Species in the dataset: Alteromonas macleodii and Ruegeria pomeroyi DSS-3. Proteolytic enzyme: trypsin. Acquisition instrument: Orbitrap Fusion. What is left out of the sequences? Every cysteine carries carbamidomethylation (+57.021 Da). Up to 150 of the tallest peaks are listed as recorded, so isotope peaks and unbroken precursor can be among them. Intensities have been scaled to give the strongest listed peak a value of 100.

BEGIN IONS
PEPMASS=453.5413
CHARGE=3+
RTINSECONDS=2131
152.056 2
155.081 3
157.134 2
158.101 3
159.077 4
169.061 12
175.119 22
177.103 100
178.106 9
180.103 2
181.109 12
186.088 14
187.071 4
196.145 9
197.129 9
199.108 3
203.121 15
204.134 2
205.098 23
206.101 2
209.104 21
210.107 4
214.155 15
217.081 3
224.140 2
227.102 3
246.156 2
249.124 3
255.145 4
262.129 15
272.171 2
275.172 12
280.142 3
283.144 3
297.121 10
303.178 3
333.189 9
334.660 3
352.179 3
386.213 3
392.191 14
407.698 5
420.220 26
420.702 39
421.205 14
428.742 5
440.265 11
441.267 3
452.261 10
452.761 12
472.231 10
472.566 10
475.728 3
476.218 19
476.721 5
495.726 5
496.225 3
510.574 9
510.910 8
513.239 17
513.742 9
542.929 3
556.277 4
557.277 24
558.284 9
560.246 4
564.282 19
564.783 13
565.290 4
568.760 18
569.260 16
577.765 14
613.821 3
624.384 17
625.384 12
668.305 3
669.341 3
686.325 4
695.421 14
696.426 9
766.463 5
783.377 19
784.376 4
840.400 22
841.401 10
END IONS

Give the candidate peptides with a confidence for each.
GFEGQGPEHSSAR, 99%

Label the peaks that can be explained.
| m/z | ion |
|---|---|
| 177.103 | a2+ |
| 420.702 | y8++ |
| 420.220 | y4+ |
| 557.277 | y5+ |
| 205.098 | b2+ |
| 175.119 | y1+ |
| 840.400 | y8+ |
| 783.377 | y7+ |
| 476.218 | y9-NH3++ |
| 568.760 | y11-H2O++ |
| 513.239 | y10++ |
| 569.260 | y11-H2O++ isotope |
| 392.191 | y7++ |
| 186.088 | int(GQ) |
| 421.205 | y8++ isotope |
| 577.765 | y11++ |
| 169.061 | int(EG-H2O) |
| 841.401 | y8+ isotope |
| 513.742 | y10++ isotope |
| 178.106 | a2+ isotope |
| 558.284 | y5+ isotope |
| 333.189 | y3+ |
| 476.721 | y9-NH3++ isotope |
| 159.077 | int(SA) |
| 784.376 | y7+ isotope |
| 187.071 | int(EG) |
| 686.325 | y6+ |
| 475.728 | y9-H2O++ |
| 199.108 | int(PE-CO) |
| 227.102 | int(PE) |
| 155.081 | int(GP) |
| 334.660 | y6-H2O++ |
| 246.156 | y2+ |
| 206.101 | b2+ isotope |

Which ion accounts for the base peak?
That peak, m/z 177.103, is a2+: the first 2 residues (GF), charge 1+, minus CO.

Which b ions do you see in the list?
b2.

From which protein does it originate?
2-oxoglutarate dehydrogenase E1 component (sucA, Q5LXC7, Ruegeria pomeroyi), residues 759 to 771.